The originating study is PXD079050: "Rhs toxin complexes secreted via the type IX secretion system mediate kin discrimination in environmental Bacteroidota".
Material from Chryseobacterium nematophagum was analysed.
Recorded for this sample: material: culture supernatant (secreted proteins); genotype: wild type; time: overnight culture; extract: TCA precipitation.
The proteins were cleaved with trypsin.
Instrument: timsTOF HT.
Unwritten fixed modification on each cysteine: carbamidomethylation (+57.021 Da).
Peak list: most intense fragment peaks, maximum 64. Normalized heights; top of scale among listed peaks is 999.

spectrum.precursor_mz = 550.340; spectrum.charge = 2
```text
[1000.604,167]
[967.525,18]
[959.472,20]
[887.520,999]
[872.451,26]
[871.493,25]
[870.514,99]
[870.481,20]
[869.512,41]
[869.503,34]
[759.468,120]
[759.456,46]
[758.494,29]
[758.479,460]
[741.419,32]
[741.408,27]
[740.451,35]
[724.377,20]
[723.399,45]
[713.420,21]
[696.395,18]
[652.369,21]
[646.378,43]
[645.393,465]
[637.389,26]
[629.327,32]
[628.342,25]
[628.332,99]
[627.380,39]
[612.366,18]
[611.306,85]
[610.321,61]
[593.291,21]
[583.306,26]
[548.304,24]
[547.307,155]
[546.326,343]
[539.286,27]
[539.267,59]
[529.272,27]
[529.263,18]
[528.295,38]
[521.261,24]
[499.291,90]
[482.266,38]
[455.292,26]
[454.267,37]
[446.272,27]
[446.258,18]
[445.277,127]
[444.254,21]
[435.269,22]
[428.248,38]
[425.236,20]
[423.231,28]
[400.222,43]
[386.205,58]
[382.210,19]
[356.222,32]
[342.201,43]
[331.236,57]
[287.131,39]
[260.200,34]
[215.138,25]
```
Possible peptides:
  VIQLVTDALK (confidence 0.95)
Modifications: none; Molecular formula: C50H90N12O15; Backbone bonds with an ion: 8 of 9; Observed mass: 1098.665 Da
Peak identities: 260.200 = y2; 331.236 = y3; 446.258 = y4; 547.307 = y5; 646.378 = y6; 759.456 = y7; 887.520 = y8; 1000.604 = y9; 428.248 = y4-H2O; 869.512 = y8-H2O; 870.481 = y8-NH3; 637.389 = b6-NH3